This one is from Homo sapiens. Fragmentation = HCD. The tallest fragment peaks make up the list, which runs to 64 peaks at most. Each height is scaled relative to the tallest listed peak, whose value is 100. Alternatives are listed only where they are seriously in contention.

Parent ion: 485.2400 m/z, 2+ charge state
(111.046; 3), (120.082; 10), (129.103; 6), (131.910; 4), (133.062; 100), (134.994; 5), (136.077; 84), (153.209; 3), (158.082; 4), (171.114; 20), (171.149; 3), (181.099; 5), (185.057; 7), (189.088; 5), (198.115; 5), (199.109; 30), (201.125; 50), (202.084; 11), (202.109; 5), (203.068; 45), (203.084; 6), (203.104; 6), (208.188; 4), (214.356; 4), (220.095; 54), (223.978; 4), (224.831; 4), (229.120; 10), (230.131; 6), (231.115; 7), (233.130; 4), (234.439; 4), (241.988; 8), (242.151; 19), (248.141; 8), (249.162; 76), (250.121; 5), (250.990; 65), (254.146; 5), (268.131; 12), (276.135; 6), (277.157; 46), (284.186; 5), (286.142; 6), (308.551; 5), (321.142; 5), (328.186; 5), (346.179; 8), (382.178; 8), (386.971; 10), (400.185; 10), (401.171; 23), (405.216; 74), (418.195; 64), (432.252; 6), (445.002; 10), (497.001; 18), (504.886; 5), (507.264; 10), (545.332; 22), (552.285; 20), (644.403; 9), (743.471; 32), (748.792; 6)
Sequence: YLQFPTSN
Reliability: secure
Mods: none; Precursor error: +5.3 ppm; Share of listed intensity explained: 66%; Order not fixed by the main ion series: Y1-L2
Explained peaks:
133.062 → y1
220.095 → y2
321.142 → y3
418.195 → y4
277.157 → b2
405.216 → b3
552.285 → b4
202.084 → y2-H2O
203.068 → y2-NH3
400.185 → y4-H2O
401.171 → y4-NH3
249.162 → a2
171.114 → int. PT-CO
181.099 → int. PT-H2O
189.088 → int. TS
199.109 → int. PT
242.151 → int. LQ
248.141 → int. QF-CO
268.131 → int. PTS-H2O
276.135 → int. QF
286.142 → int. PTS
346.179 → int. FPT
120.082 → imm. F
136.077 → imm. Y